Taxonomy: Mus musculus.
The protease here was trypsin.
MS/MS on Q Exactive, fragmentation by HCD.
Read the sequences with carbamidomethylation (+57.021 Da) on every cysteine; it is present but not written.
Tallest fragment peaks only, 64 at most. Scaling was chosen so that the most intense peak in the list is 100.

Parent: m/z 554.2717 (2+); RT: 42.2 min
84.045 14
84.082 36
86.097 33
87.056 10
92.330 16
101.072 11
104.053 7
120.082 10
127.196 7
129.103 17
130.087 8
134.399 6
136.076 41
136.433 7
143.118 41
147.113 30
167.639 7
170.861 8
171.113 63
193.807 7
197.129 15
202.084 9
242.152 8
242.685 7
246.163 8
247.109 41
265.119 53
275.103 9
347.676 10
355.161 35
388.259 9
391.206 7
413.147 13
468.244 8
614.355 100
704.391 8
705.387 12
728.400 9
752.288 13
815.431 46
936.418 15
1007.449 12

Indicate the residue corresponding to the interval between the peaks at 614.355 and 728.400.
It works out to 114.045, which fits asparagine (N) (residue mass 114.043).

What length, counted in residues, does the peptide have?
Length: 9 residues.

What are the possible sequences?
EYSNPEQIK, probability 0.99

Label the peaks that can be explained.
y1 +K at 147.113; y3 +QI at 388.259; y5 +PE at 614.355; y6 +N at 728.400; y7 +S at 815.431; y1-H2O at 129.103; y1-NH3 at 130.087; b2-H2O at 275.103; a2 at 265.119; internal SN at 202.084; internal QI at 242.152; internal PEQ at 355.161; imm. E-H2O at 84.045; imm. K-NH3 at 84.082; imm. L/I at 86.097; imm. N at 87.056; imm. Q at 101.072; imm. Y at 136.076

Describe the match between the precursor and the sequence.
The calculated value is m/z 554.2695, and the resulting error is +4.0 ppm.

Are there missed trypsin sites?
Missed cleavages: none.

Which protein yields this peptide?
Chromodomain-helicase-DNA-binding protein 1 (Chd1, P40201), residues 1464 to 1472.